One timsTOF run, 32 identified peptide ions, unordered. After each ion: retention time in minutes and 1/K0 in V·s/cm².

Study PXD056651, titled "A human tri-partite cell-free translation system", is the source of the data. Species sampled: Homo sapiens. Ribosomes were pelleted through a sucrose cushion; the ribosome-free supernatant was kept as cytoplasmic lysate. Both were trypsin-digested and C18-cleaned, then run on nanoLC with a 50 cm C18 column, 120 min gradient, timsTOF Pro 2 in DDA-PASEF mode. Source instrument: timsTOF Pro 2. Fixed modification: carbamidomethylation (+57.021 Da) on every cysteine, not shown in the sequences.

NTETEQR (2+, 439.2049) RT 2.9 min; 1/K0 = 0.763
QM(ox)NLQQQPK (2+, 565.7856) RT 11.5 min; 1/K0 = 0.880
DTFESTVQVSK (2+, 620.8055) RT 42.1 min; 1/K0 = 0.897
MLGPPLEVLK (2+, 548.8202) RT 82.4 min; 1/K0 = 0.897
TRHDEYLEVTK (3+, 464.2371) RT 21.3 min; 1/K0 = 0.783
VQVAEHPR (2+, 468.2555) RT 10.2 min; 1/K0 = 0.796
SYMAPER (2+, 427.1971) RT 18.9 min; 1/K0 = 0.768
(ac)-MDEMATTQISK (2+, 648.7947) RT 63.0 min; 1/K0 = 0.975
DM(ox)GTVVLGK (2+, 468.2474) RT 32.3 min; 1/K0 = 0.798
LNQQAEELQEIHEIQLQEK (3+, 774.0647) RT 65.6 min; 1/K0 = 0.981
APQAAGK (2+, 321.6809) RT 2.9 min; 1/K0 = 0.669
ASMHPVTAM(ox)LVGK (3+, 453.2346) RT 39.2 min; 1/K0 = 0.738
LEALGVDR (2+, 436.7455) RT 37.9 min; 1/K0 = 0.790
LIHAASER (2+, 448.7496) RT 10.2 min; 1/K0 = 0.803
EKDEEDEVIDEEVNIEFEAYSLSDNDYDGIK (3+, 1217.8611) RT 101.5 min; 1/K0 = 1.118
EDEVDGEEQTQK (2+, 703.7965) RT 12.1 min; 1/K0 = 0.925
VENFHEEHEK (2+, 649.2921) RT 9.2 min; 1/K0 = 0.913
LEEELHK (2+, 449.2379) RT 14.1 min; 1/K0 = 0.759
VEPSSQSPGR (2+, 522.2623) RT 10.2 min; 1/K0 = 0.810
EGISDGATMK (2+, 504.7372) RT 22.0 min; 1/K0 = 0.816
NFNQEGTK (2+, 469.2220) RT 10.0 min; 1/K0 = 0.780
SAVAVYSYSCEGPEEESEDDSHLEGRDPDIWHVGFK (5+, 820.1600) RT 75.5 min; 1/K0 = 1.010
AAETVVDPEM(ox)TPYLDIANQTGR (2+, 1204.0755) RT 79.4 min; 1/K0 = 1.253
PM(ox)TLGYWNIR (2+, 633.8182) RT 69.3 min; 1/K0 = 0.942
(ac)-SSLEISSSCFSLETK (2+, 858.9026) RT 88.0 min; 1/K0 = 1.122
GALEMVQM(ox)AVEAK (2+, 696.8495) RT 75.2 min; 1/K0 = 0.982
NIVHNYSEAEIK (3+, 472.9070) RT 32.6 min; 1/K0 = 0.746
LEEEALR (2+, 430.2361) RT 24.9 min; 1/K0 = 0.760
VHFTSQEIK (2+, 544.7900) RT 24.7 min; 1/K0 = 0.869
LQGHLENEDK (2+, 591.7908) RT 10.9 min; 1/K0 = 0.860
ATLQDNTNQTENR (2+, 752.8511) RT 14.3 min; 1/K0 = 0.968
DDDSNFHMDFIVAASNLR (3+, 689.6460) RT 93.3 min; 1/K0 = 0.920